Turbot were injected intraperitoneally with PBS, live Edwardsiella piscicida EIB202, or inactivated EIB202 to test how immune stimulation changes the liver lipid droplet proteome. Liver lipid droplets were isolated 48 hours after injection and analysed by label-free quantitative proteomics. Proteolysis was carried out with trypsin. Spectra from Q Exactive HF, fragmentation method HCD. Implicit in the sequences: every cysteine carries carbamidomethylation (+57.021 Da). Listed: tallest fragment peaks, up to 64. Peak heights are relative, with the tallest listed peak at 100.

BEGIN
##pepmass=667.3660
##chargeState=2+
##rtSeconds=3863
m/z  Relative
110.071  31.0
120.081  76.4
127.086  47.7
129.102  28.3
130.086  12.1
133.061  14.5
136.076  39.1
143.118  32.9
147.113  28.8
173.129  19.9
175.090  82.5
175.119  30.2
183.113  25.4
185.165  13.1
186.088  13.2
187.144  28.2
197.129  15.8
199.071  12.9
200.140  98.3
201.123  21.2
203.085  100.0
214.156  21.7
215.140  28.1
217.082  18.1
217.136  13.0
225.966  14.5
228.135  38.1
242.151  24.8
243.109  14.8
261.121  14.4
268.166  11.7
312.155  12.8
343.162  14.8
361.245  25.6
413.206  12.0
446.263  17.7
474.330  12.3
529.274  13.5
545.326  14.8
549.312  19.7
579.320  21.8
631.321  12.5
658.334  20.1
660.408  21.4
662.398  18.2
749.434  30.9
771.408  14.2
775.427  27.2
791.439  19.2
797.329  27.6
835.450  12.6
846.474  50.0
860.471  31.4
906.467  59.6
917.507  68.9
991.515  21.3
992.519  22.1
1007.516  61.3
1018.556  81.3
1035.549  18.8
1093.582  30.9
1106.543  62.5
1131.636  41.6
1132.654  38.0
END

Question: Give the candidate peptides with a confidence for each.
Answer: AMLTAADWILTK
Assignment confidence: 0.99
Other possibilities: -

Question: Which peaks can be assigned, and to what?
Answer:
* 147.113 = y1
* 361.245 = y3
* 474.330 = y4
* 660.408 = y5
* 775.427 = y6
* 846.474 = y7
* 917.507 = y8
* 1018.556 = y9
* 1131.636 = y10
* 203.085 = b2
* 129.102 = y1-H2O
* 130.086 = y1-NH3
* 175.090 = a2

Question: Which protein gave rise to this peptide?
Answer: Endoplasmic reticulum transmembrane helix translocase (F2P81_015118, A0A6A4SKY5), residues 552 to 563 (not unique: other genes encoding it, 2).

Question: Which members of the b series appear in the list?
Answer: b2.

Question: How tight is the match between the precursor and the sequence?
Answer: The calculated m/z comes out at 667.3629, for an error of +4.7 ppm.